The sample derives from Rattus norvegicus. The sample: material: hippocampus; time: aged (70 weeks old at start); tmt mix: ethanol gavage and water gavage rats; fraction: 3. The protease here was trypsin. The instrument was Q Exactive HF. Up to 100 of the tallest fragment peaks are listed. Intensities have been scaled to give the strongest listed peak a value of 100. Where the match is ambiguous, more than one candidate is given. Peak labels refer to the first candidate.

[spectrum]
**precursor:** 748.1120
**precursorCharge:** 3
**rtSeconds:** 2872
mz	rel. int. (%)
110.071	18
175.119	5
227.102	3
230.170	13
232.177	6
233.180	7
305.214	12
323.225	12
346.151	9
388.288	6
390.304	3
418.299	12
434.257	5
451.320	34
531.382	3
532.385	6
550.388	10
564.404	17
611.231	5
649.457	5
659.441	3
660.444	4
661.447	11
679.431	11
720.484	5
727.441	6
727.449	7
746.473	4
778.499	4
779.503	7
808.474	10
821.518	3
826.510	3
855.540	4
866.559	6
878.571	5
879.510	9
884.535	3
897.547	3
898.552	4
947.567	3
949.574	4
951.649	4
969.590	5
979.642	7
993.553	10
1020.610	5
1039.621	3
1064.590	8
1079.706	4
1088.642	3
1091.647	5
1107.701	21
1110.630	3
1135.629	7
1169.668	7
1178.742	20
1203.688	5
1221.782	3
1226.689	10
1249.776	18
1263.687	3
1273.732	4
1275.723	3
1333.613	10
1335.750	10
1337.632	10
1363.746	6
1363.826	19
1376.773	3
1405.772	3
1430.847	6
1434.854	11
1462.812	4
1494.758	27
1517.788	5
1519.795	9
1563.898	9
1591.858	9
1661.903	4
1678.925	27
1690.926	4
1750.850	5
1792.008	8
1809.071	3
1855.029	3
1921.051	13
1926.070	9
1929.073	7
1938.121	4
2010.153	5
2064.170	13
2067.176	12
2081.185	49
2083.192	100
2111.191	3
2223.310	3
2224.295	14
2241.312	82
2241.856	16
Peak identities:
451.320 y1 +K[+304.2071]
564.404 y2 +I
679.431 y3 +D
808.474 y4 +E
879.510 y5 +A
993.553 y6 +N
1064.590 y7 +A
1135.629 y8 +A
1263.687 y9 +Q
1376.773 y10 +L
1809.071 y11 +K[+304.2071]
434.257 b1 +[+304.2071]-E
866.559 b2 +K[+304.2071]
979.642 b3 +L
1107.701 b4 +Q
1178.742 b5 +A
1249.776 b6 +A
1363.826 b7 +N
1434.854 b8 +A
1563.898 b9 +E
1678.925 b10 +D
1792.008 b11 +I
1661.903 b10-NH3
951.649 a3
1079.706 a4
1221.782 a6
305.214 cleaved tag
Potential peptides:
1. [+304.2071]-EK[+304.2071]LQAANAEDIK[+304.2071]	very high, 99%
Modifications: a TMTpro tag on the N-terminus, a TMTpro tag on K2 and a TMTpro tag on K12 | Chemical formula: C80[13C]21H171N19[15N]6O30 | Explained intensity: 29% | Bond coverage: 11 of 11 | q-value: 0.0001 | Protein: Nucleobindin-1 (Nucb1, Q63083) | Residues: 69-80 | Protein's organism: Rattus norvegicus | Observed mass: 2241.314 Da | Order taken from the database: none